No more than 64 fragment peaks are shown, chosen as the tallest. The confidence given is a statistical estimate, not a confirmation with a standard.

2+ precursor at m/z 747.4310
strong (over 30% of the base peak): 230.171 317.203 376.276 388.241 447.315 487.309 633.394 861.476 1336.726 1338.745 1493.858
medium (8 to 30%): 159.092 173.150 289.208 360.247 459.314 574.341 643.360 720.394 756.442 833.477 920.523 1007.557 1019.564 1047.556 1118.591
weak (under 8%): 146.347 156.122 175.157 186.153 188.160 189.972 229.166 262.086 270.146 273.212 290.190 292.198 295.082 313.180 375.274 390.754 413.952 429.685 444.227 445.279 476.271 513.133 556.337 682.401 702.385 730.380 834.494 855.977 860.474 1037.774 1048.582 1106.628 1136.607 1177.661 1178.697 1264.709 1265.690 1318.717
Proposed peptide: [TMT6plex]-SAVSC[Propionamide]LWAK[TMT6plex]
Certainty: near certain, 99%
Modifications: a TMT 6/10/11-plex tag on the N-terminus, propionamide on C5 and a TMT 6/10/11-plex tag on K9
Chemical formula: C62[13C]8H114N14[15N]2O17S
Calculated mass: 1492.8478 Da
Precursor mass error: -0.2 ppm
Explained intensity: 72%
Bonds covered: 7 of 8
Residues whose order the peaks leave open: C5-L6
Peaks accounted for:
159.092: Imm-W
230.171: cleaved tag
262.086: internal SC[Propionamide]
289.208: a1
317.203: b1
360.247: a2
376.276: y1
388.241: b2
447.315: y2
459.314: a3
487.309: b3
574.341: b4
633.394: y3
730.380: b5-H2O
833.477: a6
861.476: b6
920.523: y5
1007.557: y6
1019.564: a7
1047.556: b7
1106.628: y7
1118.591: b8
1177.661: y8
1493.858: precursor

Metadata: Sample organism: Mus musculus. Sample conditions: material: brain myelin; mixed conditions: wild type and FA2H knockout at 6, 13 and 17 months. The protein sample was treated with trypsin for digestion. The instrument used was LTQ Orbitrap Velos. Note that fragments of known charge are reported as if singly charged.